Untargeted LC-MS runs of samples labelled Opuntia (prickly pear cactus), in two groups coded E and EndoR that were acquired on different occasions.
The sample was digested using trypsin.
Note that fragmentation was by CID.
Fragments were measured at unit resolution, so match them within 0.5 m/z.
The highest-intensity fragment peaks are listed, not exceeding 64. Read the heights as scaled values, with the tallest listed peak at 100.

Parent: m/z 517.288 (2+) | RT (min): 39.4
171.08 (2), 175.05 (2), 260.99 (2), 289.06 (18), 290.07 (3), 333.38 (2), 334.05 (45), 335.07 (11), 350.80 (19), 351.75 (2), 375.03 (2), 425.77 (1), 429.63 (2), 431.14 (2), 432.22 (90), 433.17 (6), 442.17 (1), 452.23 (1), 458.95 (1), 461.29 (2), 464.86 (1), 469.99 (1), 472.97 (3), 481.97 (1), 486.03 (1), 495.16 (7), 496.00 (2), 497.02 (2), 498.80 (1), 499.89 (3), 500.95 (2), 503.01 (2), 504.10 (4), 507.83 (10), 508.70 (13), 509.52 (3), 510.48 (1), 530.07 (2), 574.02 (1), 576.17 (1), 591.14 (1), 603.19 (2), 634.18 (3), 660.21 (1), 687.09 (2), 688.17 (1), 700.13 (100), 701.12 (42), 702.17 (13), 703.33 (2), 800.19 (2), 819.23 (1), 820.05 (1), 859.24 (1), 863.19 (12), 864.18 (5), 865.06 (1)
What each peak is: 700.13 = y(6), 432.22 = y(7)++, 334.05 = b(3), 701.12 = y(6) 13C, 350.80 = y(6)++, 863.19 = y(7), 507.83 = precursor-H2O++, 864.18 = y(7) 13C, 504.10 = y(4), 431.14 = b(4), 171.08 = b(2)
Interpretation: GLYPVETVR, high
Matched intensity: 71% | Bonds covered: 4 of 8 | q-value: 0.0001 | Observed mass: 1032.561 Da | Order taken from the database: G1-L2, E6-R9